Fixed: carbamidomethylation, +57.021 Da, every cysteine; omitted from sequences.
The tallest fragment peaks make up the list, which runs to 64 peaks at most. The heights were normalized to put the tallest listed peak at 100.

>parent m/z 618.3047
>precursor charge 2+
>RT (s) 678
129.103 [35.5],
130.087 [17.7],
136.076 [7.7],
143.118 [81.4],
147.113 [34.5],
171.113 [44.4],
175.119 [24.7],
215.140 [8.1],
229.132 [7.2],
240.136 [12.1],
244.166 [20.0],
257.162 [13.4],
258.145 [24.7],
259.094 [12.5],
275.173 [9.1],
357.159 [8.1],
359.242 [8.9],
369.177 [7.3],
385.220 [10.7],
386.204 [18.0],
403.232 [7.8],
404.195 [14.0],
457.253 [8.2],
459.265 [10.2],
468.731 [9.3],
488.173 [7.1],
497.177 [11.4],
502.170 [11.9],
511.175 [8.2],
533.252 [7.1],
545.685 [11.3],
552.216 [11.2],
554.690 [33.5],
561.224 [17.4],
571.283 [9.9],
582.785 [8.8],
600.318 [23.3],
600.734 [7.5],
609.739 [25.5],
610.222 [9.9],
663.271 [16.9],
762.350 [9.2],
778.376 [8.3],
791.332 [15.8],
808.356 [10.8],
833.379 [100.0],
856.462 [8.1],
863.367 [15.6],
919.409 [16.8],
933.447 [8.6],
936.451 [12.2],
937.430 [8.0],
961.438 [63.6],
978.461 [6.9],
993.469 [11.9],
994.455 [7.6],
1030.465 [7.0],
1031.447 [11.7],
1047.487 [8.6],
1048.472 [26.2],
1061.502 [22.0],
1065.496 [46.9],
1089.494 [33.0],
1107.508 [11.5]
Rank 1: AVEDRFDQQK - near certain
PTMs: none; Elemental formula: C52H82N16O19; Explained intensity: 57%; Backbone bonds with an ion: 7 of 9; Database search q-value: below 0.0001; Protein's organism: Bos taurus; Residues the ladder does not order: D4-R5, F6-D7
Fragment ions:
- y(1)-H2O, 129.10
- y(1)-NH3, 130.09
- a(2), 143.12
- y(1), 147.11
- b(2), 171.11
- y(2)-H2O, 257.16
- y(2)-NH3, 258.15
- y(2), 275.17
- y(3)-H2O, 385.22
- y(3)-NH3, 386.20
- y(3), 403.23
- y(7)++, 468.73
- y(8)++, 533.25
- b(5), 571.28
- y(9)++, 582.79
- b(7), 833.38
- a(8), 933.45
- y(7), 936.45
- b(8), 961.44
- y(8)-H2O, 1047.49
- y(8)-NH3, 1048.47
- a(9), 1061.50
- y(8), 1065.50
- b(9), 1089.49

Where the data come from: Taxon: Bos taurus. Experimental condition: strain: Holstein; material: rumen epithelium. The digesting enzyme was trypsin. Recorded with HCD fragmentation (instrument: Q Exactive HF).